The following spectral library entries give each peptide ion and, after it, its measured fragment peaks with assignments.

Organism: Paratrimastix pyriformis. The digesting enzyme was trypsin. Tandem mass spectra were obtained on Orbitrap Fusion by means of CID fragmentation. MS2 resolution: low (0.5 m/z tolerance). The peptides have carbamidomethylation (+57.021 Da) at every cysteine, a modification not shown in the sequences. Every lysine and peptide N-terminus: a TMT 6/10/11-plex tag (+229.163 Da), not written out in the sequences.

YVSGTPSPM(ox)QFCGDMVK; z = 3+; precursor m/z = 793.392
- {376.4, 47} y1
- {377.3, 11} y1 iso1
- {470.0, 5}
- {475.3, 19} y2
- {476.4, 8} y2 iso1
- {492.3, 9} b2
- {574.1, 5}
- {606.4, 10} y3
- {679.4, 8}
- {698.2, 4}
- {712.1, 12} b11-H2O++
- {712.8, 6}
- {715.2, 5}
- {720.5, 17}
- {721.3, 19} y4
- {722.4, 5} y4 iso1
- {729.7, 57} y10++
- {737.4, 32} b5
- {738.4, 11} b5 iso1
- {753.9, 5}
- {757.6, 4}
- {761.5, 15}
- {771.6, 8}
- {772.8, 100} y11++
- {774.0, 6}
- {775.2, 11}
- {776.0, 4}
- {778.5, 27} y5
- {781.4, 15}
- {782.1, 11}
- {782.8, 4}
- {783.9, 5}
- {784.8, 7}
- {801.3, 4}
- {813.0, 5}
- {821.1, 12}
- {821.8, 14} y12++
- {822.5, 4}
- {835.5, 5}
- {850.5, 5}
- {877.9, 11} b14-H2O++
- {878.9, 6}
- {886.9, 8} b14++
- {887.8, 7}
- {896.7, 6}
- {903.4, 6}
- {921.4, 26} b7 or y6-NH3
- {922.3, 13}
- {923.2, 5}
- {932.4, 4}
- {938.3, 9} y6
- {939.0, 6}
- {939.6, 5}
- {943.2, 5}
- {944.0, 9} y15++
- {952.2, 6}
- {952.9, 22}
- {970.1, 5}
- {988.5, 5}
- {992.9, 11}
- {993.6, 12} y16++
- {997.6, 5}
- {1002.4, 41} b16++
- {1112.7, 4}
P(correct): 0.99

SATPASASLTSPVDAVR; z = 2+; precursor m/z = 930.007
- {317.3, 7} b1
- {345.4, 12} y3
- {360.2, 4}
- {388.2, 12} b2
- {461.2, 8}
- {471.1, 4}
- {489.2, 24} b3
- {555.2, 3}
- {656.2, 4}
- {743.4, 7} y7
- {744.3, 5}
- {757.1, 4}
- {786.8, 3}
- {789.6, 4}
- {797.5, 6} b7-H2O
- {814.5, 4}
- {815.4, 10} b7
- {832.0, 6}
- {833.6, 4}
- {841.1, 5}
- {844.3, 6}
- {854.5, 5}
- {855.3, 8}
- {858.1, 5}
- {863.1, 5}
- {864.2, 13}
- {876.5, 4}
- {882.0, 5}
- {883.2, 4}
- {884.2, 8}
- {885.2, 8}
- {889.4, 46}
- {898.0, 100}
- {902.4, 3} b8
- {907.9, 17}
- {909.1, 5}
- {912.5, 26}
- {915.0, 4}
- {921.3, 58} prec-H2O++
- {922.4, 5}
- {957.5, 6} y9
- {958.3, 6}
- {960.2, 4}
- {997.7, 5} b9-H2O
- {1015.7, 5} b9
- {1028.2, 5}
- {1044.8, 7}
- {1054.1, 5}
- {1115.6, 6} y11
- {1116.7, 6} b10
- {1185.7, 4}
- {1202.8, 11} y12
- {1203.6, 6}
- {1273.7, 4} y13
- {1370.7, 54} y14
- {1371.5, 9}
- {1399.6, 3}
- {1471.8, 8} y15
- {1514.8, 20} b14
- {1542.9, 6} y16
- {1629.8, 3}
- {1684.9, 5} b16
- {1703.9, 6}
- {1704.9, 7}
P(correct): 0.99

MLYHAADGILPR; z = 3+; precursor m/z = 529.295
- {175.1, 3} y1
- {230.2, 3}
- {255.2, 3}
- {272.2, 5} y2
- {344.3, 2}
- {361.2, 2} b1
- {365.8, 3}
- {373.8, 17}
- {385.3, 15} y3
- {387.7, 100} b4++
- {388.7, 11}
- {409.3, 6}
- {415.5, 2}
- {423.3, 94} b5++
- {424.7, 4}
- {444.9, 2}
- {458.8, 45} b6++
- {469.6, 2}
- {474.3, 8} b2
- {475.3, 15} y9++
- {491.7, 19}
- {493.3, 3}
- {498.3, 7} y4
- {502.7, 2}
- {507.3, 5}
- {511.2, 2}
- {516.2, 45} b7++
- {516.9, 7}
- {517.6, 3}
- {520.4, 6}
- {523.3, 25} prec-H2O+++
- {544.7, 17} b8++
- {545.7, 2}
- {555.4, 37} y5
- {556.3, 9} y5 iso1
- {575.3, 2}
- {586.0, 17}
- {587.3, 10}
- {599.6, 7}
- {601.4, 10} b9++
- {603.1, 10}
- {615.4, 4}
- {618.9, 3}
- {636.1, 3}
- {637.3, 63} b3
- {638.4, 8} b3 iso1
- {657.8, 8}
- {669.6, 6}
- {670.4, 41} y6
- {671.4, 6} y6 iso1
- {714.3, 4}
- {723.2, 2}
- {741.4, 61} y7
- {742.5, 11} y7 iso1
- {752.4, 3}
- {770.4, 5}
- {773.3, 3}
- {774.4, 8} b4
- {812.4, 47} y8
- {813.5, 6} y8 iso1
- {865.5, 2}
- {899.6, 4}
- {900.6, 3}
- {903.5, 3}
P(correct): 0.99